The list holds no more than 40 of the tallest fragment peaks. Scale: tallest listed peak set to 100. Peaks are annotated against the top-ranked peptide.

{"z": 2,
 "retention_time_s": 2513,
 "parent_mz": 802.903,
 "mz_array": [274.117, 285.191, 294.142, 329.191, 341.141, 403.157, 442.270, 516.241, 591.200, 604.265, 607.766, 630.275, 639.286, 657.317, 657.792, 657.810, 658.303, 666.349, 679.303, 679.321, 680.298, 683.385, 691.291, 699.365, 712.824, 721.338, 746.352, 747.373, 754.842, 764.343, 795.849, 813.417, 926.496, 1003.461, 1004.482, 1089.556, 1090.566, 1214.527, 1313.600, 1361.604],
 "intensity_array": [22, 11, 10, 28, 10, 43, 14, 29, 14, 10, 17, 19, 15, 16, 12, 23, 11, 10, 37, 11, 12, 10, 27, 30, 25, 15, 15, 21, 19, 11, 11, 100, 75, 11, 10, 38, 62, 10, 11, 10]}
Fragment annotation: 329.191: y3 +GPR, 442.270: y4 +I, 699.365: y6 +EQ, 813.417: y7 +N, 926.496: y8 +L, 1089.556: y9 +Y, 666.349: y11++ +EL, 746.352: y12++ +C(+57.02), 274.117: b2 +IC(+57.02), 403.157: b3 +E, 516.241: b4 +L, 679.303: b5 +Y
Best candidate: IC(+57.02)ELYLNEQIGPR
Probability correct: 0.99
Molecular formula: C70H113N19O22S
Calculated mass: 1603.8028 Da
Matched intensity: 50%
Backbone bonds with an ion: 9 of 12
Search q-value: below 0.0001
Observed mass: 1603.791 Da

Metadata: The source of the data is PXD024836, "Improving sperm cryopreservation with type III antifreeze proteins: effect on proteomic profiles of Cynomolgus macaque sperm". Recorded for this sample: organism: Macaca fascicularis; material: sperm. The proteins had been digested by trypsin. Which instrument? timsTOF Pro.